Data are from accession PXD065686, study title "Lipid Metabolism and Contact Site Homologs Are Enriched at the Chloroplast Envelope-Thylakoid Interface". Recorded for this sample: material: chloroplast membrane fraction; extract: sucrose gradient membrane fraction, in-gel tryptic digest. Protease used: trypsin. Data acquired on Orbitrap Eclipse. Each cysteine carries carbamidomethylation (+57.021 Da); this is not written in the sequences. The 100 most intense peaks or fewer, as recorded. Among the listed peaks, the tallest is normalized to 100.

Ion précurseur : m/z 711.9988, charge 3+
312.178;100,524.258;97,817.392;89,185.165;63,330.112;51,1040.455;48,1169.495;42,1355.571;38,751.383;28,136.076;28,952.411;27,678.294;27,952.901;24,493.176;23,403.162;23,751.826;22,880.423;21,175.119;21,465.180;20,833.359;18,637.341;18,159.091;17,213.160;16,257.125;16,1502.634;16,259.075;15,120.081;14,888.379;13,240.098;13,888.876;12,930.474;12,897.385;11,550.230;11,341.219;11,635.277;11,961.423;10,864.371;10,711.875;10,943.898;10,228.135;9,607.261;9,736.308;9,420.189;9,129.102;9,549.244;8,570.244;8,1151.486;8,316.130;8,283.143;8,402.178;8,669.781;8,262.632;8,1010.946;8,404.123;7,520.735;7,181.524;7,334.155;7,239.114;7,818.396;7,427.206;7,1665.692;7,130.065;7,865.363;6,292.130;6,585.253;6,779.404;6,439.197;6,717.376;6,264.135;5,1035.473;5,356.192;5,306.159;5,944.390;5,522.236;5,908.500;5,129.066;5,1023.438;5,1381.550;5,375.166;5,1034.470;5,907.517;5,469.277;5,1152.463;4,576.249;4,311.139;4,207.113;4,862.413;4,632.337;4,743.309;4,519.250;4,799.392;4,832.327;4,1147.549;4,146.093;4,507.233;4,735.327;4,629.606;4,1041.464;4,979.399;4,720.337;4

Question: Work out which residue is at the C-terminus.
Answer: Arginine, symbol R.

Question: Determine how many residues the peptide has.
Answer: 16 residues.

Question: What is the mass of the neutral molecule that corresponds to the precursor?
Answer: From (m/z − 1.00728) × 3 we get 2132.975 Da.

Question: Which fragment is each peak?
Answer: y1 +R = 175.119, y2 +H = 312.178, y3 +D = 427.206, y4 +P = 524.258, y4 2+ = 262.632, y5 +L = 637.341, y6 +N = 751.383, y7 +E = 880.423, y8 +C = 1040.455, y8 2+ = 520.735, y9 +E = 1169.495, y9 2+ = 585.253, y10 +W = 1355.571, y10 2+ = 678.294, y11 +F = 1502.634, y11 2+ = 751.826, y12 +Y = 1665.692, y12 2+ = 833.359, y13 2+ +Q = 897.385, y14 2+ +Q = 961.423, y15 2+ +V = 1010.946, b2 +IV = 213.160, b3 +Q = 341.219, b4 +Q = 469.277, b5 +Y = 632.337, b6 +F = 779.404, y4-NH3 = 507.233, y7-H2O = 862.413, y8-NH3 = 1023.438, y9-H2O = 1151.486, y9-NH3 = 1152.463, y9-H2O 2+ = 576.249, y10-NH3 2+ = 669.781, y11-NH3 2+ = 743.309, y13-H2O 2+ = 888.379, y14-H2O 2+ = 952.411, a2 = 185.165, int VQ = 228.135, int QQ = 257.125, int QY-CO = 264.135, int YF-CO = 283.143, int QY = 292.130, int FW-CO = 306.159, int YF = 311.139, int WE = 316.130, int FW = 334.155, int VQQ = 356.192, int CEN = 404.123, int QQY = 420.189, int QYF = 439.197, F immonium = 120.081, Y immonium = 136.076, W immonium = 159.091, y13-H2O 2+ isotope = 888.876, y8 isotope = 1041.464

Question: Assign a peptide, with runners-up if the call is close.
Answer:
#1 IVQQYFWECENLPDHR (confident)

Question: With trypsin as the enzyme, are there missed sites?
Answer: Missed cleavages: none.

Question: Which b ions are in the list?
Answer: b2, b3, b4, b5 and b6.